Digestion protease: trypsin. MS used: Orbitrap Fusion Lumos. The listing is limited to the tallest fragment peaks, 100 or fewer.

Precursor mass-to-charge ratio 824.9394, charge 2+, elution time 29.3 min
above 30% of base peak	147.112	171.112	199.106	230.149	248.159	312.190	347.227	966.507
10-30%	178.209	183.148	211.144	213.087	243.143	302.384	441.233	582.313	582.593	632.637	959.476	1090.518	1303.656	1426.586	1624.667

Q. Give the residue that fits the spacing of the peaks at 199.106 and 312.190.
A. Subtraction gives 113.084, which matches the residue mass of leucine or isoleucine (L/I) (113.084).

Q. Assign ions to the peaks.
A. 147.112 y1+ +K, 248.159 y2+ +T, 347.227 y3+ +V, 966.507 y8+, 199.106 b2+ +TP, 312.190 b3+ +I, 441.233 b4+ +E, 959.476 b8+, 230.149 y2-H2O+, 171.112 a2+, 183.148 internal PI-CO, 211.144 internal PI, 243.143 internal NK

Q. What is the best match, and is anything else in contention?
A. TPIENKFETEIVTK [99%]